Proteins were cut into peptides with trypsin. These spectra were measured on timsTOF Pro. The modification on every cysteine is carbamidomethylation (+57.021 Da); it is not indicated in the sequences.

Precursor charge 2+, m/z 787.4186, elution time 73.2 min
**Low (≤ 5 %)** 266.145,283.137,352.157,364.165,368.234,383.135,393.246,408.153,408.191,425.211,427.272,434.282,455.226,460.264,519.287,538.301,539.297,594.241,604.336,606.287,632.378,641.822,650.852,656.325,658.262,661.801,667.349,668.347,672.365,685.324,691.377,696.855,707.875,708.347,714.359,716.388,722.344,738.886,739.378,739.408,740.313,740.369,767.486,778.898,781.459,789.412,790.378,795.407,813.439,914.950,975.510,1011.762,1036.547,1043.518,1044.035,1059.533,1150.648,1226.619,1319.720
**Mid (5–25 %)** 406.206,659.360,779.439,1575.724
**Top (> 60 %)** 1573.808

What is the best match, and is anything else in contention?
AANPAIEQFLIGSSR
Reliability: confident
Other candidates: none found

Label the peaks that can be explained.
y4 406.206
y5 519.287
y6 632.378
y7 779.439
y9 1036.547
y12(2+) 659.360
y13(2+) 716.388
b5 425.211
b6 538.301
b7 667.349
b8 795.407
y12-17(2+) 650.852
y13-17(2+) 707.875
b5-17 408.191
b11-18 1150.648
parent-17(2+) 778.898